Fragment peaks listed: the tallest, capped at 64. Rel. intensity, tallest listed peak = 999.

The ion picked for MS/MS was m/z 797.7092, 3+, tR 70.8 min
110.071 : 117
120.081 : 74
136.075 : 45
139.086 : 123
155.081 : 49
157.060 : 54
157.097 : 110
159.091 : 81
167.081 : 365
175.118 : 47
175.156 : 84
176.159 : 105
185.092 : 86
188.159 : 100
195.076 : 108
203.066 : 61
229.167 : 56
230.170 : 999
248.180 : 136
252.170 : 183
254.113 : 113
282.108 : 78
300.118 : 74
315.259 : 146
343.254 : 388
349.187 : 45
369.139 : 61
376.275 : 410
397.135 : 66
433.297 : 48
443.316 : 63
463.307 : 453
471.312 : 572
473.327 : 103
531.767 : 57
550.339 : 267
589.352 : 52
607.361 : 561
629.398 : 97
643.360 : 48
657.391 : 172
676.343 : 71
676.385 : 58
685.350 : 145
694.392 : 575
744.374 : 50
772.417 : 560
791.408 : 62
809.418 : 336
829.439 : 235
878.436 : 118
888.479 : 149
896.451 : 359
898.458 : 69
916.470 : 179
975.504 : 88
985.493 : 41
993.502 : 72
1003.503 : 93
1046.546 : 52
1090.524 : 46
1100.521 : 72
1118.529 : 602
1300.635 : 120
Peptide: [TMT6plex]-LQWDGSSDLS[Phospho]PSDSGSSK[TMT6plex]
Reliability: near certain
Mods: a TMT 6/10/11-plex tag on the N-terminus, phosphorylation on S10 and a TMT 6/10/11-plex tag on K18
Calculated mass: 2390.1045 Da
Precursor mass error: +0.5 ppm
Bonds covered: 16 of 17
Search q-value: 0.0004
Protein: Ataxin-7-like protein 3 (ATXN7L3, Q14CW9)
Protein positions: 272-289
Species: Homo sapiens
Measured neutral mass: 2390.106 Da
Identified fragments:
110.071 : 117 ?
120.081 : 74 ?
136.075 : 45 ?
139.086 : 123 ?
155.081 : 49 ?
157.060 : 54 ?
157.097 : 110 PS-CO internal
159.091 : 81 W immonium
167.081 : 365 PS-H2O internal
175.118 : 47 ?
175.156 : 84 ?
176.159 : 105 ?
185.092 : 86 PS internal
188.159 : 100 ?
195.076 : 108 ?
203.066 : 61 SD internal
229.167 : 56 ?
230.170 : 999 whole tag
248.180 : 136 ?
252.170 : 183 ?
254.113 : 113 ?
282.108 : 78 PSD-H2O internal
300.118 : 74 PSD internal
315.259 : 146 a1
343.254 : 388 b1
349.187 : 45 ?
369.139 : 61 ?
376.275 : 410 y1
397.135 : 66 ?
433.297 : 48 ?
443.316 : 63 a2
463.307 : 453 y2
471.312 : 572 b2
473.327 : 103 ?
531.767 : 57 y9-H3PO4²⁺
550.339 : 267 y3
589.352 : 52 y4-H2O
607.361 : 561 y4
629.398 : 97 a3
643.360 : 48 ?
657.391 : 172 b3
676.343 : 71 ?
676.385 : 58 y5-H2O
685.350 : 145 ?
694.392 : 575 y5
744.374 : 50 ?
772.417 : 560 b4
791.408 : 62 y6-H2O
809.418 : 336 y6
829.439 : 235 b5
878.436 : 118 y7-H2O
888.479 : 149 a6
896.451 : 359 y7
898.458 : 69 b6-H2O
916.470 : 179 b6
975.504 : 88 a7
985.493 : 41 b7-H2O
993.502 : 72 y8
1003.503 : 93 b7
1046.546 : 52 ?
1090.524 : 46 ?
1100.521 : 72 b8-H2O
1118.529 : 602 b8
1300.635 : 120 b10-H3PO4

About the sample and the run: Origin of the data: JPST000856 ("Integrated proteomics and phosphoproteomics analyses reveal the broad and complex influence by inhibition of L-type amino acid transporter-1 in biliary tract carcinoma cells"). Derived from Homo sapiens. Sample details: strain: KKU-213; material: biliary tract cancer cells; extract: IMAC phosphopeptide enrichment. Protease: trypsin. Run on Q Exactive.